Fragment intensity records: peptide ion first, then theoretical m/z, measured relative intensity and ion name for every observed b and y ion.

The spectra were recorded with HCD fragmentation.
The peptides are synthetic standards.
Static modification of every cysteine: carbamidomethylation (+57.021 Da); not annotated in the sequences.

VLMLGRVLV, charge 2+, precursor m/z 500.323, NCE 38
118.086; 2 [y(1)] | 213.160; 42 [b(2)] | 231.170; 3 [y(2)] | 328.726; 1 [y(6)++] | 330.239; 1 [y(3)]
335.707; 1 [b(6)++] | 344.200; 3 [b(3)] | 457.284; 1 [b(4)] | 486.340; 2 [y(4)] | 543.361; 41 [y(5)]
656.445; 61 [y(6)] | 670.407; 12 [b(6)] | 769.475; 3 [b(7)] | 787.486; 100 [y(7)] | 882.559; 1 [b(8)]
900.570; 16 [y(8)]

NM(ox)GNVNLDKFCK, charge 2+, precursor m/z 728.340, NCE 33
147.113; 29 [y(1)] | 262.086; 96 [b(2)] | 307.143; 73 [y(2)] | 319.107; 18 [b(3)] | 433.150; 27 [b(4)]
454.212; 53 [y(3)] | 512.268; 3 [y(8)++] | 532.218; 23 [b(5)] | 582.307; 58 [y(4)] | 597.800; 26 [y(10)++]
646.261; 6 [b(6)] | 671.318; 21 [y(11)++] | 697.334; 43 [y(5)] | 759.345; 6 [b(7)] | 810.418; 34 [y(6)]
874.372; 3 [b(8)] | 924.461; 89 [y(7)] | 1023.529; 43 [y(8)] | 1137.572; 25 [y(9)] | 1149.536; 8 [b(10)]
1194.594; 100 [y(10)]

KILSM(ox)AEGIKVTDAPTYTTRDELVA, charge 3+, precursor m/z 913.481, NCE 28
189.123; 32 [y(2)] | 355.270; 31 [b(3)] | 593.847; 46 [b(11)++] | 633.322; 27 [y(11)++] | 644.371; 32 [b(12)++]
701.884; 67 [b(13)++] | 702.378; 37 [y(6)] | 737.403; 82 [b(14)++] | 789.417; 26 [b(7)] | 803.426; 21 [y(7)]
846.439; 24 [b(8)] | 904.473; 68 [y(8)] | 959.523; 78 [b(9)] | 1192.586; 41 [y(22)++] | 1249.128; 43 [y(23)++]
1265.637; 100 [y(11)] | 1275.660; 23 [b(23)++] | 1336.674; 36 [y(12)]

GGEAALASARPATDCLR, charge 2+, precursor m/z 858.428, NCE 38
115.050; 14 [b(2)] | 175.119; 62 [y(1)] | 244.093; 44 [b(3)] | 288.203; 8 [y(2)] | 315.130; 43 [b(4)]
386.167; 39 [b(5)] | 448.234; 100 [y(3)] | 494.753; 3 [y(8)++] | 499.251; 11 [b(6)] | 530.272; 5 [y(9)++]
563.261; 7 [y(4)] | 570.288; 5 [b(7)] | 573.788; 4 [y(10)++] | 609.306; 6 [y(11)++] | 657.320; 4 [b(8)]
664.308; 5 [y(5)] | 665.848; 5 [y(12)++] | 701.367; 5 [y(13)++] | 728.357; 3 [b(9)] | 735.345; 4 [y(6)]
736.886; 28 [y(14)++] | 832.398; 65 [y(7)] | 884.458; 16 [b(10)] | 1052.548; 2 [b(12)] | 1268.623; 55 [b(14)]
1428.654; 5 [b(15)] | 1541.738; 2 [b(16)]